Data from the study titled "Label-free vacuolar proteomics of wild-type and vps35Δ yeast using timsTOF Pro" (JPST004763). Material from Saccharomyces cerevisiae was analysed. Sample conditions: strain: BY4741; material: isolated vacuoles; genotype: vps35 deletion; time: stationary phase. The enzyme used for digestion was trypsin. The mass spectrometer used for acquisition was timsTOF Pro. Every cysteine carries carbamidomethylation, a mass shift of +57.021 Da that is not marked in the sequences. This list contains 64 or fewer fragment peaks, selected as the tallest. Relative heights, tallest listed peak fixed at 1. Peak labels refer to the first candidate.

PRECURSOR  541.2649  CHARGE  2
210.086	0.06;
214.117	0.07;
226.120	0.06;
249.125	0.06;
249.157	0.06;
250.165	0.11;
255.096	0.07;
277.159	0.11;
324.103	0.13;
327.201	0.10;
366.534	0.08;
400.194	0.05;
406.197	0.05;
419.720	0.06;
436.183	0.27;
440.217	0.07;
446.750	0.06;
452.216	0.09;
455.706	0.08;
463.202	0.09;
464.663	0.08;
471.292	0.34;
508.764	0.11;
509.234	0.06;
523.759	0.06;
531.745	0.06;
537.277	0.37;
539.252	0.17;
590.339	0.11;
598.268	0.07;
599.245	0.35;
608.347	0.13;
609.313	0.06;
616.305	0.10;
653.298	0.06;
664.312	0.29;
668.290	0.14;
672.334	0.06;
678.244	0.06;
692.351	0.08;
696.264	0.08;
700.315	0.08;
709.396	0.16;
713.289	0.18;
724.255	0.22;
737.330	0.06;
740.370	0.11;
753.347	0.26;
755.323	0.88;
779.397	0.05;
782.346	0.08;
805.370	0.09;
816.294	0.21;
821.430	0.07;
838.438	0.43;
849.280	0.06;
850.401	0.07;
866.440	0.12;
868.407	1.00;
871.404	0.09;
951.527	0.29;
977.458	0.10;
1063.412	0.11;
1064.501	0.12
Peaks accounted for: 452.216 [y4]; 539.252 [y5 +S]; 668.290 [y6 +E]; 755.323 [y7 +S]; 868.407 [y8 +I]; 214.117 [b2 +NV]; 327.201 [b3 +I]; 850.401 [y8-H2O]; 700.315 [b7-NH3]
Interpretation: NVISESSSMK
Assignment confidence: 99%
Intensity explained: 28% | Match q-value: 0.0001 | Taxon: Saccharomyces cerevisiae | Order not shown by the fragments: N1-V2, S7-K10